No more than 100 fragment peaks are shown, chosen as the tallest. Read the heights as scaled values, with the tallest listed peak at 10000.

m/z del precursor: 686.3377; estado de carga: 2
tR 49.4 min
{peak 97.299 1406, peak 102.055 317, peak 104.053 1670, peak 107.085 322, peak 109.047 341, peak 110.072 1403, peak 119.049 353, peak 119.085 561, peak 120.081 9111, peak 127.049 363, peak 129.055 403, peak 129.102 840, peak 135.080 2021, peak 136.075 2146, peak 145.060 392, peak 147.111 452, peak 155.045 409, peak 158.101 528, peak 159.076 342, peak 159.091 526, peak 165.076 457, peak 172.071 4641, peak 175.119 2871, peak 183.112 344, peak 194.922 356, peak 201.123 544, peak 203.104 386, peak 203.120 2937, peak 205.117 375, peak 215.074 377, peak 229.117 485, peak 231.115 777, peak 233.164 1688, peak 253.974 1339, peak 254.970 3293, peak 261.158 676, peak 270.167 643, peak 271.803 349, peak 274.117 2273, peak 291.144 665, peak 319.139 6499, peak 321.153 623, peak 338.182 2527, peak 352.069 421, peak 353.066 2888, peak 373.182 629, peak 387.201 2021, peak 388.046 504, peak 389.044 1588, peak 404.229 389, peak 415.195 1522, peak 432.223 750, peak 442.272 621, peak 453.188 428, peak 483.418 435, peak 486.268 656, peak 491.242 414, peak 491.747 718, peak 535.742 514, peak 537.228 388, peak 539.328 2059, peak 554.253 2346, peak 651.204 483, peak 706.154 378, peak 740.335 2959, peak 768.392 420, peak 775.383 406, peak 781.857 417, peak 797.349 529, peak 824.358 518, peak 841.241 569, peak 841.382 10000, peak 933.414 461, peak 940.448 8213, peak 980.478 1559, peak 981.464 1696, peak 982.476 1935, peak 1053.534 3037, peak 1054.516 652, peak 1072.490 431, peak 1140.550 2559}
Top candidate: GNFLVTWSEYR (99%)
PTMs: none | Chemical formula: C64H90N16O18 | Calculated monoisotopic mass: 1370.6619 Da | Precursor mass error: -0.8 ppm | Intensity explained: 59% | Backbone bonds with an ion: 8 of 10
Ion assignments:
immonium E: 102.055
immonium F: 120.081
immonium Y: 136.075
b2-NH3: 155.045
immonium W: 159.091
b2: 172.071
y1: 175.119
int VT-H2O: 183.112
int VT: 201.123
int FL-CO: 233.164
int FL: 261.158
int WS: 274.117
a3: 291.144
b3: 319.139
y2-NH3: 321.153
y2: 338.182
int VTW: 387.201
a4: 404.229
b4-NH3: 415.195
b4: 432.223
y4-NH3: 537.228
y4: 554.253
y5: 740.335
y6-NH3: 824.358
y6: 841.382
y7: 940.448
y8: 1053.534

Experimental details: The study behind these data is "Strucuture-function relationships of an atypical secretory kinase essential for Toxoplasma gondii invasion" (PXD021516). Sample: Toxoplasma gondii GT1. Digestion protease: trypsin. Recorded on Q Exactive Plus.